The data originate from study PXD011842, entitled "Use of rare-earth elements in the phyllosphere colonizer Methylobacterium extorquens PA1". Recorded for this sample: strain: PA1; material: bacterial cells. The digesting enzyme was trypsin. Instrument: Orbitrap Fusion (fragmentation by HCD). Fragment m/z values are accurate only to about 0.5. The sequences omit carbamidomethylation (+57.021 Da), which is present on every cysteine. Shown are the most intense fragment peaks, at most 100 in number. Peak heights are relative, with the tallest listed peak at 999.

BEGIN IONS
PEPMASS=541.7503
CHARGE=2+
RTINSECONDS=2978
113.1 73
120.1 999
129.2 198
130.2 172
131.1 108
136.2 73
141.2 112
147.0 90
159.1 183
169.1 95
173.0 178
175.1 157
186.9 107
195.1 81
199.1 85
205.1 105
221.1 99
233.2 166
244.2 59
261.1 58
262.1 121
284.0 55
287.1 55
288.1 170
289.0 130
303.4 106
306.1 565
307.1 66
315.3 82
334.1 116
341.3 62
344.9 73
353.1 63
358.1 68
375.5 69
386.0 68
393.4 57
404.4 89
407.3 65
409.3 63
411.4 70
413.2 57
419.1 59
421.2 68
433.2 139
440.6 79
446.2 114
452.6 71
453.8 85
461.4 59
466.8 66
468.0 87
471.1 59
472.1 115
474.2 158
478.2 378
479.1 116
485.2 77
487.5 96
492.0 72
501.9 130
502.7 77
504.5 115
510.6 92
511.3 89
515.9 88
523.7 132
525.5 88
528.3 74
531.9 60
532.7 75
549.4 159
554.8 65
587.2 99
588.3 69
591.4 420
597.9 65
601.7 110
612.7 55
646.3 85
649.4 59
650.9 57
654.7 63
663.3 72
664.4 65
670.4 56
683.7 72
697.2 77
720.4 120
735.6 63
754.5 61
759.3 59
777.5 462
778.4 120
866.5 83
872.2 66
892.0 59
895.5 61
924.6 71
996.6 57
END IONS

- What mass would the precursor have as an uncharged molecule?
  1081.486 Da, i.e. (m/z − 1.00728) × 2.

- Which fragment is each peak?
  {"imm. F": 120.1, "b(2)-H2O": 141.2, "b(2)": 159.1, "y(1)": 175.1, "b(3)-H2O or y(2)-H2O": 288.1, "b(3) or y(2)": 306.1, "y(3)": 421.2, "b(5)-H2O": 474.2, "y(4)": 478.2, "y(4)+i": 479.1, "b(6)-H2O": 587.2, "y(5)": 591.4, "y(6)": 720.4, "y(7)": 777.5, "y(7)+i": 778.4, "y(8)": 924.6}

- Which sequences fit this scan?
  GTFGEIGDMR (secure)

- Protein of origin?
  Cell division protein ZapA (KEC54_13280, A0A1P8QUE3), residues 41 to 50 (shared; other genes: 1).

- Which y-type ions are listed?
  y1, y3, y4, y5, y6, y7 and y8.

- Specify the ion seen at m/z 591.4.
  You are looking at y(5) at m/z 591.4, which corresponds to the last 5 residues (IGDMR), charge 1+.